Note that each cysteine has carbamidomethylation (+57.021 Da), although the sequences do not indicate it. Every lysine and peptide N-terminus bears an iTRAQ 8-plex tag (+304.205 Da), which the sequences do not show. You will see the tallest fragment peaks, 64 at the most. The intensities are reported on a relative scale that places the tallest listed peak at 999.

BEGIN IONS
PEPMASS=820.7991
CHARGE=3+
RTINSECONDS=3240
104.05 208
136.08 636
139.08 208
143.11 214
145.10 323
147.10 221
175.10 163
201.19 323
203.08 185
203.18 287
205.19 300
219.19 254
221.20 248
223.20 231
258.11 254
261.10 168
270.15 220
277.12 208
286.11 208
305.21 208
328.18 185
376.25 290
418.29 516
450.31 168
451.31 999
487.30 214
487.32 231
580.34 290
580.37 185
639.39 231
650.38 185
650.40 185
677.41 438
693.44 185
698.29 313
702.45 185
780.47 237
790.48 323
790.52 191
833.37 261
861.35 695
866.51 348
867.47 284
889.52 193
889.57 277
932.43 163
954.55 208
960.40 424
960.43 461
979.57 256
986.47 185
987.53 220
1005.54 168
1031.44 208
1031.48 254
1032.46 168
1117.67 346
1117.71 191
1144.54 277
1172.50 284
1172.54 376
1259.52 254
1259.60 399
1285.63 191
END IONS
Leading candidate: TGTIIVIDMLMESISTK
Confidence: good, 90%
Mods: only the fixed ones
Monoisotopic mass: 2459.3840 Da
Precursor error: -3.5 ppm
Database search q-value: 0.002
Protein: Tyrosine-protein phosphatase non-receptor type (PTPN6, A0ABI7YN24)
Position in protein: 460-476
Taxon: Felis catus
Order not shown by the fragments: T1-I4, I5-D8, M9-I14, S15-T16
Fragment assignments: 305.21 (cleaved tag), 451.31 (y(1)+), 639.39 (y(3)+), 677.41 (b(4)+), 1117.67 (b(8)+)

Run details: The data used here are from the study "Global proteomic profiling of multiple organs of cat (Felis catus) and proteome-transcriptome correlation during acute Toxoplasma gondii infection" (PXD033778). The sample was prepared from Felis catus. Tissue lysed in urea/thiourea, trypsin digestion, 8-plex iTRAQ labelling, SCX into 20 fractions, nanoLC on C18, TripleTOF 5600 data-dependent acquisition. Sample conditions: time: 7 days post-infection. The protein sample was treated with trypsin for digestion. Acquired on TripleTOF 5600.